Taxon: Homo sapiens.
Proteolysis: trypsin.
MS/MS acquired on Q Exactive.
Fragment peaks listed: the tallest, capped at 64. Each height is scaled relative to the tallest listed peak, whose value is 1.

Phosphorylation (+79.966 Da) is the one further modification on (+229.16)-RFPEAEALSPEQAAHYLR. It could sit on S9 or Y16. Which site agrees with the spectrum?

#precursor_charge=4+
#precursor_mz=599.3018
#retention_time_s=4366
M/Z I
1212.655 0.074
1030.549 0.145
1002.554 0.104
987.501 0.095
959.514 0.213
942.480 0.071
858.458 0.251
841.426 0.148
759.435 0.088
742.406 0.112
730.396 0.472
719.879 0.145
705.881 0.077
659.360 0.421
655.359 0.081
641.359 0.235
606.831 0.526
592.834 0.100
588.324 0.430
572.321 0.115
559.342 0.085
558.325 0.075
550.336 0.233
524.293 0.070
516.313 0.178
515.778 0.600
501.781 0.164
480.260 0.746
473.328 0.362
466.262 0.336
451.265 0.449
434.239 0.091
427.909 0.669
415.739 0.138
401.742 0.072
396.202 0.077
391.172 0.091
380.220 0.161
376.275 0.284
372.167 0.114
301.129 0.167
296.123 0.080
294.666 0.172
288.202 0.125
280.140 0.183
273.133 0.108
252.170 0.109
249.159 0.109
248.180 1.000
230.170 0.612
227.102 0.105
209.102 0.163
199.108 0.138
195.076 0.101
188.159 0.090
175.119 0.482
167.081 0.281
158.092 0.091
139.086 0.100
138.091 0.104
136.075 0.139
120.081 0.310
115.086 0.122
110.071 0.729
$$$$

A fit to y3 at 451.265, y4 at 588.324 and y6 at 730.396 is obtained with S9 and not with Y16. The site of modification is S9; the peptide is (+229.16)-RFPEAEALS(+79.97)PEQAAHYLR.

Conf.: 0.99
Interpreted peaks:
  110.07 H immonium
  120.08 F immonium
  136.08 Y immonium
  158.09 y1-NH3
  175.12 y1
  199.11 internal-PE-CO
  209.10 internal-AH
  227.10 internal-PE
  230.17 cleaved tag
  273.13 internal-HY-CO
  280.14 internal-AAH
  288.20 y2
  294.67 y4++
  301.13 internal-HY
  372.17 internal-AHY
  380.22 b4++
  415.74 b5++
  434.24 y3-NH3
  451.27 y3
  480.26 b6++
  515.78 b7++
  516.31 b2-NH3
  572.32 b8++
  588.32 y4
  606.83 b9-H3PO4++
  655.36 b10-H3PO4++
  659.36 y5
  719.88 b11-H3PO4++
  730.40 y6
  742.41 b4-NH3
  759.44 b4
  841.43 y7-NH3
  858.46 y7
  942.48 b6-NH3
  959.51 b6
  987.50 y8
  1002.55 a7
  1030.55 b7
  1212.66 b9-H3PO4